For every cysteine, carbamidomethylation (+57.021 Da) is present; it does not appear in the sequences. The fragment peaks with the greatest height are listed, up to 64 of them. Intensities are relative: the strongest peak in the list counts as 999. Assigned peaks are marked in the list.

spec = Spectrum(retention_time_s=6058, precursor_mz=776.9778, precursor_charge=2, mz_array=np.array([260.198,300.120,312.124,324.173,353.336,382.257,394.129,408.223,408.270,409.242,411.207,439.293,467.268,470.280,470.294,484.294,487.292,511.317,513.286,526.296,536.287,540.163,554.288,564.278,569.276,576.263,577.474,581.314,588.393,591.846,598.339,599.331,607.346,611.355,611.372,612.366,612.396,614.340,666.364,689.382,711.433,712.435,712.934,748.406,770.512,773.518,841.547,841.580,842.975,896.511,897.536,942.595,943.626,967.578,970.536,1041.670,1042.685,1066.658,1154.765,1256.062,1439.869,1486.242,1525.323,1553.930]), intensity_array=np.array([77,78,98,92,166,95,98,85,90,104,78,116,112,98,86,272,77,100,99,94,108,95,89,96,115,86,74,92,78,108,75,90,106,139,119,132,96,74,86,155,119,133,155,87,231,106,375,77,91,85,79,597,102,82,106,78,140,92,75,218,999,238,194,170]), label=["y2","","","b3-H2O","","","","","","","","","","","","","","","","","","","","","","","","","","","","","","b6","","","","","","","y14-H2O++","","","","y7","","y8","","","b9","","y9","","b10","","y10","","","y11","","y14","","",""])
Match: LPMGLVTALANVLLK, almost certain
Mass error: -0.8 ppm; Explained intensity: 34%; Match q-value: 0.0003; Source protein: Vitellogenin-2-like (LOC116055327, A0A8D0B0Y1); Location: 558-572; Order not shown by the fragments: P2-G4, N11-L13, L14-K15

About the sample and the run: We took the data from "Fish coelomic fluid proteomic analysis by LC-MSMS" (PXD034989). The digest was prepared with trypsin. For these measurements the instrument was timsTOF Pro.